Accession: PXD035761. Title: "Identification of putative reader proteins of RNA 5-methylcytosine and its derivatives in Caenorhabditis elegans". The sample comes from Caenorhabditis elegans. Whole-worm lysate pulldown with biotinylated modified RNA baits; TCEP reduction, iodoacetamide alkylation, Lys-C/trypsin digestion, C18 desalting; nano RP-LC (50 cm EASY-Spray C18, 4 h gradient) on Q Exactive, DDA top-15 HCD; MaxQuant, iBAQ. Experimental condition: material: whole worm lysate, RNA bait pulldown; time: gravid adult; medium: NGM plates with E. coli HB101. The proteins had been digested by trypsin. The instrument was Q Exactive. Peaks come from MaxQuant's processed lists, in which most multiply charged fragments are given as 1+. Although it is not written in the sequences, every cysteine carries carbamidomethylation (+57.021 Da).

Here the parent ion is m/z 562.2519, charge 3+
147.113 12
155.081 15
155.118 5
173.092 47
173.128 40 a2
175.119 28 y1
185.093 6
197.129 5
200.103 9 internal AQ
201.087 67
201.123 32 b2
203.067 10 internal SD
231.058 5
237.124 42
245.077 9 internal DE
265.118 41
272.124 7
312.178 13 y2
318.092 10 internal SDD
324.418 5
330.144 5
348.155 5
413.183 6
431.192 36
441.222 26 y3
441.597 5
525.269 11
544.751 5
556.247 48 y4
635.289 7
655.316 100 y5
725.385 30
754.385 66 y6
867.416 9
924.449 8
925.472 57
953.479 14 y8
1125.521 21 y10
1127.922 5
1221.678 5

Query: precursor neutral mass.
The expression (m/z − 1.00728) × 3 evaluates to 1683.734 Da.

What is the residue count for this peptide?
The peptide is 15 residues long.

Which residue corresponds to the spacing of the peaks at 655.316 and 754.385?
Gap 99.069: valine (V), residue mass 99.068.

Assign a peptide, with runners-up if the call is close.
LSDDEGDAQVVDEHR
Probability: 99%
Also possible: nothing close

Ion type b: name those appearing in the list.
b2.

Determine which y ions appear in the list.
y1, y2, y3, y4, y5, y6, y8 and y10.

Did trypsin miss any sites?
No missed sites.